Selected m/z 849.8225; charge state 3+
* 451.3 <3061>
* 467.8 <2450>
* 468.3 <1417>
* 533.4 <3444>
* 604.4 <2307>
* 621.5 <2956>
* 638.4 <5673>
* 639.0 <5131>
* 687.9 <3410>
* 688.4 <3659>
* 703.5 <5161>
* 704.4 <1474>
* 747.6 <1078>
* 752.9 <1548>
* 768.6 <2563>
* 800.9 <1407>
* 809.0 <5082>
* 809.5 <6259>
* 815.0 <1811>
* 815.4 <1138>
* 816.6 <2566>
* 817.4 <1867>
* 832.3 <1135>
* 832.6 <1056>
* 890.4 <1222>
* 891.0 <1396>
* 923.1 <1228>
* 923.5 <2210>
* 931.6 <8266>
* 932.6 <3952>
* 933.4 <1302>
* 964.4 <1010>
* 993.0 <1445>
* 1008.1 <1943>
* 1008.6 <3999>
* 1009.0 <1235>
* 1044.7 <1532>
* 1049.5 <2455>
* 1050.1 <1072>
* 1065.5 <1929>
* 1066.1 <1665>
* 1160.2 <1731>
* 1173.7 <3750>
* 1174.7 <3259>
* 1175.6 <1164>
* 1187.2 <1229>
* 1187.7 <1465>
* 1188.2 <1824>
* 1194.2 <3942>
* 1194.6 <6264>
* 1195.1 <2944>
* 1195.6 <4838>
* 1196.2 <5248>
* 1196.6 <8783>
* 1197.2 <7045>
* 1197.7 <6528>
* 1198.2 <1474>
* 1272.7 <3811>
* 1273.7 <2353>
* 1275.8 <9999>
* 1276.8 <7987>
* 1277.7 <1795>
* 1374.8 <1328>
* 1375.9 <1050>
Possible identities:
* (tmtpro)-LDAVLDLEVPEDEVVK(tmtpro)R	0.99
Calculated mass: 2546.4453 Da
Mass error: +0.2 ppm
Intensity explained: 46%
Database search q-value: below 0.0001
Source protein: Adenylate kinase (adk, A0ABY3WJ06)
Organism: Streptomyces formicae
Order taken from the database: P10-E11, E13-K16
Ion assignments: y8 (1275.8), b6 (931.6), y8 isotope (1276.8), y8^2 (638.4), b4 (703.5), y11^2 (809.0), b6 isotope (932.6), b9 (1272.7), b8 (1173.7), b2 (533.4), y9^2 (687.9), b8 isotope (1174.7), b5 (816.6), y6 (1049.5), y5^2 (467.8), b9 isotope (1273.7), b3 (604.4), y15^2 (1008.1), y16^2 (1065.5), y10^2 (752.9), b7 (1044.7), b4 isotope (704.4), y9 (1374.8), b16^2 (1187.2), y13^2 (923.1), y9 isotope (1375.9)

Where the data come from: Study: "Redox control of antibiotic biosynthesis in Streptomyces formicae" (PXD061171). Organism(s): Streptomyces formicae. Experimental condition: material: whole-cell biomass; medium: SFM agar; time: 5 days growth. Peptides were generated by digestion with trypsin. MS instrument: Orbitrap Eclipse | fragmentation: CID. Low-resolution MS/MS; allow 0.5 m/z on fragment masses.